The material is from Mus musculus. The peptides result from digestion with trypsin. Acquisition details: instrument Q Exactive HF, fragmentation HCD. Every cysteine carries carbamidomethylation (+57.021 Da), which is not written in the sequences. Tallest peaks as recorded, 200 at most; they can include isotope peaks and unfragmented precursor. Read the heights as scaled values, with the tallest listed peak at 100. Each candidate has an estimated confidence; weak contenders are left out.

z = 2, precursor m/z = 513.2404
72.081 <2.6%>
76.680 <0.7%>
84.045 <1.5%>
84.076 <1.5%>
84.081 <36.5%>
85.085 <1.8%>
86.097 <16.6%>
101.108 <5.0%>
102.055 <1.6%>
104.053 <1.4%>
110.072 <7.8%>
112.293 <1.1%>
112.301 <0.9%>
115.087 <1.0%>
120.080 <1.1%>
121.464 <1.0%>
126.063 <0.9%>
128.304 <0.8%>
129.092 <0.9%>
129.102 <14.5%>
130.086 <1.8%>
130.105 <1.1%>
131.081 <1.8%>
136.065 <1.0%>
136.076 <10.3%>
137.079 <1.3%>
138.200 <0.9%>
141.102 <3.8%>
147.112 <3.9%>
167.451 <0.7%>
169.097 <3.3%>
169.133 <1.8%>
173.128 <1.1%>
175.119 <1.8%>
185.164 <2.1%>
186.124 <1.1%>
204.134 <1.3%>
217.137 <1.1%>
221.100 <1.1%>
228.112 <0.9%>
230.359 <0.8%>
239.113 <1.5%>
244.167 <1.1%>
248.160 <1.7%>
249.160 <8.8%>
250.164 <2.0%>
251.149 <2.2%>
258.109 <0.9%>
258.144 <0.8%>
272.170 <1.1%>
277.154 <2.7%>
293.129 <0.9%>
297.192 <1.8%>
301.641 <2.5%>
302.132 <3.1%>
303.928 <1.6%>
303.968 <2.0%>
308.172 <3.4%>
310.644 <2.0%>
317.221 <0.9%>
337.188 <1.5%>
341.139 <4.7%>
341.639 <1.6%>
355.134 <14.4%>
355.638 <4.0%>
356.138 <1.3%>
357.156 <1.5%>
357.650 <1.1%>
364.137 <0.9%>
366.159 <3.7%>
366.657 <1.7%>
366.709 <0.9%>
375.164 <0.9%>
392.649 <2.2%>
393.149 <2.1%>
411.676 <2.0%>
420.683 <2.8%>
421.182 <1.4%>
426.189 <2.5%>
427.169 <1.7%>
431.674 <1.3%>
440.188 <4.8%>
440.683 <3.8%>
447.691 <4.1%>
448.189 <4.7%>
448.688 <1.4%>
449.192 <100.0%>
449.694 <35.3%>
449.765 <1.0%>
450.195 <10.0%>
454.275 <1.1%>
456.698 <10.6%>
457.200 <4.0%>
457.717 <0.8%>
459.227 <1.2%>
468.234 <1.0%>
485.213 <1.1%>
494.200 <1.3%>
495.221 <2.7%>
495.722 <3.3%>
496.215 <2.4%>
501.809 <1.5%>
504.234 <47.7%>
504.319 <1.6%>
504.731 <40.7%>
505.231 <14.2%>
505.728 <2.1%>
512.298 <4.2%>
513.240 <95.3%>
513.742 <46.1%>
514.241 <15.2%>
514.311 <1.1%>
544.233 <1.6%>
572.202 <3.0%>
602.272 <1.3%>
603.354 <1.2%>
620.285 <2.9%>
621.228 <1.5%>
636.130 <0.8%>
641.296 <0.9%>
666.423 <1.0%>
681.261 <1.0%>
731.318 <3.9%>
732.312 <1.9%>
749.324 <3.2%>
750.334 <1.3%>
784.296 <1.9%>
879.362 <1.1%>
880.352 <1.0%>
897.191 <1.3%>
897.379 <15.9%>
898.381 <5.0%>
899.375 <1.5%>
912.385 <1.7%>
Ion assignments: no assignments
First choice: unidentified
Neutral mass: 1024.466 Da